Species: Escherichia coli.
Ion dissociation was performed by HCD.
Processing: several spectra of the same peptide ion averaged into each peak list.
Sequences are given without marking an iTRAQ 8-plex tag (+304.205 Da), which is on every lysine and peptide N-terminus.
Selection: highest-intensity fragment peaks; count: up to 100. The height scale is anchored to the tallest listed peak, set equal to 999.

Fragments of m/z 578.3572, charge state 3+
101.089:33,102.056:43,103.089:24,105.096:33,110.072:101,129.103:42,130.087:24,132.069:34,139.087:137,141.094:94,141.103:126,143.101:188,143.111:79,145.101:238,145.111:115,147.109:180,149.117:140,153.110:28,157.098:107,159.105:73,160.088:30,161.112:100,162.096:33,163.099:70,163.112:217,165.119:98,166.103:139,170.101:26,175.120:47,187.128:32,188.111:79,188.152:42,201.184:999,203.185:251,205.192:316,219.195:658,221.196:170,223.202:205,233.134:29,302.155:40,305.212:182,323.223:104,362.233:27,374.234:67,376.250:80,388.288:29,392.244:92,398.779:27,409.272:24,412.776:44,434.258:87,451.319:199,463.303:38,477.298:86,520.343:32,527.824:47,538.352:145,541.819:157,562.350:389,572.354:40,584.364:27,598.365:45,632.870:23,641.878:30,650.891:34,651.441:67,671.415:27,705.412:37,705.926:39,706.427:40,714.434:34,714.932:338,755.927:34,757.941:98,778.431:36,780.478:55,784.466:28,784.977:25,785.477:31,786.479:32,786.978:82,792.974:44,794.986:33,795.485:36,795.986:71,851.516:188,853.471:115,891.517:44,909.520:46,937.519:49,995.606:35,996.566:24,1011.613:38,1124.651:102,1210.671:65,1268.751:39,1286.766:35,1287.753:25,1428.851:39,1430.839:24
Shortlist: {"SKEELSK": 0.90}
Mods: only the fixed ones; Elemental formula: C55[13C]21H133N18[15N]3O23; Monoisotopic mass: 1732.0499 Da; Explained intensity: 14%; Taxon: Escherichia coli; Order taken from the database: none
Annotated peaks:
mz,ion
102.06,Imm-E
305.21,intact tag
392.24,b1
412.78,b2++
451.32,y1
477.30,b3++
520.34,y2-H2O
538.35,y2
541.82,b4++
572.35,precursor-H2O+++
598.37,b5++
632.87,b6-H2O++
641.88,b6++
651.44,y3
671.42,y6++
780.48,y4
891.52,y5-H2O
909.52,y5